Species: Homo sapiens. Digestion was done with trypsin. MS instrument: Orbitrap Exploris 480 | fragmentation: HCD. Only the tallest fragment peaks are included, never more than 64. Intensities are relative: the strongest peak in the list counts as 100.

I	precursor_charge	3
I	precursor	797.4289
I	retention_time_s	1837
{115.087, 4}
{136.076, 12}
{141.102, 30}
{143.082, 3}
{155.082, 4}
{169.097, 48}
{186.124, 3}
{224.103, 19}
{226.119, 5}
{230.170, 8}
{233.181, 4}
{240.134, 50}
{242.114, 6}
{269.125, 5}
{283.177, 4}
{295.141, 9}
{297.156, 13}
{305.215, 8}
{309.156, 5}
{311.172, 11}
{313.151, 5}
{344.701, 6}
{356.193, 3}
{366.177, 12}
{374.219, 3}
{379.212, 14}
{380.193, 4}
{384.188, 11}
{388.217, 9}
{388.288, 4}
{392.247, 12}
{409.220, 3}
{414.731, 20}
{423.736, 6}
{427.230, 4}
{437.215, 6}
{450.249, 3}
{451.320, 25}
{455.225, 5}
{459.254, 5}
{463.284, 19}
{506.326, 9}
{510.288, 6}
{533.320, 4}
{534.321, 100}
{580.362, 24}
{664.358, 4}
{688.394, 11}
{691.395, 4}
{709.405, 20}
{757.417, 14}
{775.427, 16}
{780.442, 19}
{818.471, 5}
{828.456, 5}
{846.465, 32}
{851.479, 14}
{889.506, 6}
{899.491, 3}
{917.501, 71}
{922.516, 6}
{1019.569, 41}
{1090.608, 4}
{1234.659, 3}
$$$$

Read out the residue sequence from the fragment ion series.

At charge 3+, a precursor m/z of 797.4289 gives a neutral mass of 2389.265 Da.

y series (read from the C-terminus; start 19.018, water plus a proton):
y1 451.320: +432.302 = K(+304.21)
y2 580.362: +129.042 = E
y3 709.405: +129.043 = E
y4 780.442: +71.037 = A
y5 851.479: +71.037 = A
y6 922.516: +71.037 = A
y7 1019.569: +97.053 = P
y8 1090.608: +71.039 = A
y10 1234.659: +144.051 = perhaps G + S (order unknown)
Remaining mass between the last y ion and MH+: 1155.61 = an open gap

b ladder (N-terminus first), start = proton (1.007):
b1 392.247: +391.240 = S with the terminal +304.21
b2 463.284: +71.037 = A
b3 534.321: +71.037 = A
b5 688.394: +154.073 = perhaps G + P (order unknown)
b6 775.427: +87.033 = S
b7 846.465: +71.038 = A
b8 917.501: +71.036 = A

Given the precursor mass, the b ion at 917.501 and the y ion at 1234.659 break bonds that are 239.12 apart: an open gap

Combined: [TMTpro]-SAA[154.073]SAA[239.12][144.051]APAAAEEK[TMTpro]. These steps give only the mass of each gap.

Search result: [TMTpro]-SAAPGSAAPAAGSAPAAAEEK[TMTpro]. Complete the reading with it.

PG weighs 154.074, for the gap of 154.073.
PAA weighs 239.127, for the gap of 239.12.
GS weighs 144.053, for the gap of 144.051.
The whole peptide comes to 2389.273 Da, against 2389.265 measured.

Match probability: 99%
Peak identities:
115.087: AA-CO internal
141.102: AP-CO internal
143.082: AA internal
155.082: PG internal
169.097: AP internal
224.103: PGS-H2O internal
226.119: APG internal
240.134: AAP internal
242.114: PGS internal
297.156: AAPG internal
305.215: tag ion
311.172: AAPA internal
313.151: APGS internal
384.188: PGSAA internal
392.247: b1
451.320: y1
455.225: PAAGSA internal
463.284: b2
506.326: a3
510.288: y7++
534.321: b3
580.362: y2
688.394: b5
691.395: y3-H2O
709.405: y3
757.417: b6-H2O
775.427: b6
780.442: y4
818.471: a7
828.456: b7-H2O
846.465: b7
851.479: y5
889.506: a8
899.491: b8-H2O
917.501: b8
922.516: y6
1019.569: y7
1090.608: y8
1234.659: y10